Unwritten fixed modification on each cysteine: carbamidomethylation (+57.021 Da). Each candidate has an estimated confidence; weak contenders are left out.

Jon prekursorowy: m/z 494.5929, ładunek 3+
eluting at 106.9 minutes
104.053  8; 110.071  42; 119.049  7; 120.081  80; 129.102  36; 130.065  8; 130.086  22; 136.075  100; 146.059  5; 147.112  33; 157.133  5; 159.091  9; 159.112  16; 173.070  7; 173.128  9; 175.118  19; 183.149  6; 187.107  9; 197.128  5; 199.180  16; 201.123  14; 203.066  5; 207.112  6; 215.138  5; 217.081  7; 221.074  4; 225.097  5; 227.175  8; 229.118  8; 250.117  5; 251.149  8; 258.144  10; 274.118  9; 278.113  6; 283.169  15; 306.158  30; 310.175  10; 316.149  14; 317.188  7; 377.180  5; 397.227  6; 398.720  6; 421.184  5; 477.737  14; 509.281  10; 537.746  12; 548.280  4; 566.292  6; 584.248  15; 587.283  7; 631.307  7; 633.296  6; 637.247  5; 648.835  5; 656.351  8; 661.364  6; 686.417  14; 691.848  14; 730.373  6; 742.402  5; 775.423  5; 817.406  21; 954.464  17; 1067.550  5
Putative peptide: VSDILHSVFSSYK - 99%
PTMs: none
Elemental formula: C68H104N16O21
Calculated monoisotopic mass: 1480.7562 Da
Error: +0.5 ppm
Protein's organism: Sparus aurata
Interpreted peaks: imm(Y) 136.075; imm(F) 120.081; imm(H) 110.071; y1-H2O 129.102; y1 147.112; y1-NH3 130.086; y7 817.406; y8 954.464; IL-CO internal 199.180; a2 159.112; DI-CO internal 201.123; SDI internal 316.149; y12^2 691.848; y8^2 477.737; y2 310.175; b2 187.107; IL internal 227.175; DI internal 229.118; LH internal 251.149; y5 631.307; y6 730.373; HS internal 225.097; y9 1067.550; SD internal 203.066

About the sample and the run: Biological source: Sparus aurata. The sample: material: skin mucus; treatment: hypoxia. The protein sample was treated with trypsin for digestion. The experiment used Q Exactive as its mass spectrometer.